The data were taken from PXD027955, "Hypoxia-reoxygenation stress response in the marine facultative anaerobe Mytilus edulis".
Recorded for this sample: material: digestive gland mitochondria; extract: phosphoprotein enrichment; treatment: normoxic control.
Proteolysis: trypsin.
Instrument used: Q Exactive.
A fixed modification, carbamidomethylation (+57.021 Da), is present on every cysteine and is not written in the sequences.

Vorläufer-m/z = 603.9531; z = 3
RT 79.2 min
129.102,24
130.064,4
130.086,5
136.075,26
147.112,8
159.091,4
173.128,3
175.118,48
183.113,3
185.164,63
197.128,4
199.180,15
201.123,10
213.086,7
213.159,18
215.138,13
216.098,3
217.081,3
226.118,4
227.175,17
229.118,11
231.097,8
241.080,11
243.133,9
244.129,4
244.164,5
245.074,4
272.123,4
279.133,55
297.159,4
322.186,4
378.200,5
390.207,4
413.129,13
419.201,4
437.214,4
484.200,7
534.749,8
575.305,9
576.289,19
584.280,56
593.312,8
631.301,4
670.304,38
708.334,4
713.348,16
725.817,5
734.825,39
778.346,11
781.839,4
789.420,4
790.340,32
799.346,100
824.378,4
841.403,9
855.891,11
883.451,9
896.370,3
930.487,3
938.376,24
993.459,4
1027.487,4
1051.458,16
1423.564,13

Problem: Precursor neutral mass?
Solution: M = (m/z − 1.00728) × 3 = 1808.837 Da.

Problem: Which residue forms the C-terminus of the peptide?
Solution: Arginine, symbol R.

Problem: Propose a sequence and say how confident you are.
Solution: VIEEGDVLCSDRFDR (confidence 99%)

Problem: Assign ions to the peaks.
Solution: y(1) (175.118); a(2) (185.164); b(2) (213.159); internal-IE-CO (215.138); internal-IE (243.133); internal-GDV (272.123); y(4)^2 (297.159); y(3)-H2O (419.201); y(3) (437.214); y(8)^2 (534.749); y(4)-H2O (575.305); y(4)-NH3 (576.289); y(9)^2 (584.280); y(4) (593.312); y(11)^2 (670.304); y(5) (708.334); y(12)-H2O^2 (725.817); y(12)^2 (734.825); y(6)-NH3 (778.346); y(13)-H2O^2 (790.340); y(13)^2 (799.346); y(14)^2 (855.891); y(7)-NH3 (938.376); y(8)-NH3 (1051.458)

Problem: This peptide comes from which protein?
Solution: Uncharacterized protein (MEDL_5652, A0A8S3Q6Q1), residues 522 to 536.